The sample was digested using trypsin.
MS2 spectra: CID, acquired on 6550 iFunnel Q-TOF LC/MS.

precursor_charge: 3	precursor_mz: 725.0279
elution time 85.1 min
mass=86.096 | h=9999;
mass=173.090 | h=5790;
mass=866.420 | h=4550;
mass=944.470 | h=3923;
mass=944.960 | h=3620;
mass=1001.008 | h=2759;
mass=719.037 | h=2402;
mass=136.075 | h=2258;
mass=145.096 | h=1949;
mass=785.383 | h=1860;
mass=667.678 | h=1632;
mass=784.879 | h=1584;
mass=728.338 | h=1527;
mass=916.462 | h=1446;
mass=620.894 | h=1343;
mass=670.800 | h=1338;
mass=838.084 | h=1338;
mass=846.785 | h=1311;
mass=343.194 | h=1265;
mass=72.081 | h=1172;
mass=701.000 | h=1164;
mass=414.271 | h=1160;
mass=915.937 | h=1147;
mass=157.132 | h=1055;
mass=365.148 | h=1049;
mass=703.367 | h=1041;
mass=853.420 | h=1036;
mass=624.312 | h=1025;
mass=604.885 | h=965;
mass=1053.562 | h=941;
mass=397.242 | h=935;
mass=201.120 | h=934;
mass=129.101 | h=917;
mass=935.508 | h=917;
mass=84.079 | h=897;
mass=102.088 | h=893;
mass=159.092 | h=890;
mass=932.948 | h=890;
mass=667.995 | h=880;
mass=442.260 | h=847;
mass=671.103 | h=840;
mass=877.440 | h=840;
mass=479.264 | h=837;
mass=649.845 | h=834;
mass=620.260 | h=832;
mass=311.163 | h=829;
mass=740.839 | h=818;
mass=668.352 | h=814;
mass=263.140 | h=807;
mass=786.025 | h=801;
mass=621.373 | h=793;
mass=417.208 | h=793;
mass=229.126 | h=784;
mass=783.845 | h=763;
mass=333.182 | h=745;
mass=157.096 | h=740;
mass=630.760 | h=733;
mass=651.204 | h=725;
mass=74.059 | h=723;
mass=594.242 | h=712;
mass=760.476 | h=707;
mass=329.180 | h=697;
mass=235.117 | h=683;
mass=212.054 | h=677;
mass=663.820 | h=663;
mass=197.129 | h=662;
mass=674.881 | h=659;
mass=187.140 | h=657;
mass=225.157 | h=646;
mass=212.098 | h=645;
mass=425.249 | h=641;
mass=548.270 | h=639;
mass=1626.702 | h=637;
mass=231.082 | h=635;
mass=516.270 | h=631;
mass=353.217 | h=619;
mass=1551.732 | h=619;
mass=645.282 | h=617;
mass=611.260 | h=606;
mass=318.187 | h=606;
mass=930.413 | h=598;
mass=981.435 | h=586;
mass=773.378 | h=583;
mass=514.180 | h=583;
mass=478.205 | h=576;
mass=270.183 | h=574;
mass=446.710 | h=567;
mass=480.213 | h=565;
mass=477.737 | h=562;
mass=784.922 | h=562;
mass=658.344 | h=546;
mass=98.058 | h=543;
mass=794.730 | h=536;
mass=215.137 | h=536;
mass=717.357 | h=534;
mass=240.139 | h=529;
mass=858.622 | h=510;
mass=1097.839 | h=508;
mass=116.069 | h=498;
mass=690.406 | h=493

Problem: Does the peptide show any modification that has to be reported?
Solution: No.

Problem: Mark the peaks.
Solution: y1++ +K at 74.059, y2+ +W at 333.182, y5+ +LEQ at 703.367, y7++ +NH at 477.737, y12++ at 728.338, y13++ +L at 784.879, y14++ +Y at 866.420, y15++ +V at 915.937, y16++ +G at 944.470, y17++ +I at 1001.008, b2+ +TA at 173.090, b4+ +IG at 343.194, b5+ +V at 442.260, y1-H2O+ at 129.101, y13-NH3+ at 1551.732, a2+ at 145.096, precursor-H2O+++ at 719.037, GV internal at 157.096, immonium V at 72.081, immonium K-NH3 at 84.079, immonium L/I at 86.096, immonium Y at 136.075, immonium W at 159.092, y13++ 13C at 785.383

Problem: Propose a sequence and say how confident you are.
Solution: TAIGVYLDSEAVNHLEQWK
Match confidence: highly likely, 90%

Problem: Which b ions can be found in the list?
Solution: b2, b4 and b5.

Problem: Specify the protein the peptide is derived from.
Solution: Chalcone-flavonone isomerase family protein (CHI3, A0A0M4KLL4), residues 43 to 61.